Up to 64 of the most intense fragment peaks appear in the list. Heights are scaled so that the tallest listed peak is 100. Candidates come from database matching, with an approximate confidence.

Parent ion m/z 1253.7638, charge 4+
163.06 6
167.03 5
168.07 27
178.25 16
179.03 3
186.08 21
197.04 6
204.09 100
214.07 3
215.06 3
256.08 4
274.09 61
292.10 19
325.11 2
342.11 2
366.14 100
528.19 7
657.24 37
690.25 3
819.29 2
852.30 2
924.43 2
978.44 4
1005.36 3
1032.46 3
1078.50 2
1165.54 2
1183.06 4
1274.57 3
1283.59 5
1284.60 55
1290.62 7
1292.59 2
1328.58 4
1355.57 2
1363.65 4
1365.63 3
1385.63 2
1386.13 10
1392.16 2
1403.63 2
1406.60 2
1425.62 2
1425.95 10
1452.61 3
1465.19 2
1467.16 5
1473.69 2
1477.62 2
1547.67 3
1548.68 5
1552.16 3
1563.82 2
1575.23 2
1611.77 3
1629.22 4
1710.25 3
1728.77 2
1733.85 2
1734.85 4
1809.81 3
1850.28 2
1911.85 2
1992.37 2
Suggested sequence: not identified

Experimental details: Species sampled: Homo sapiens. Proteolytic enzyme: trypsin. Acquisition details: instrument Orbitrap Fusion Lumos, fragmentation HCD.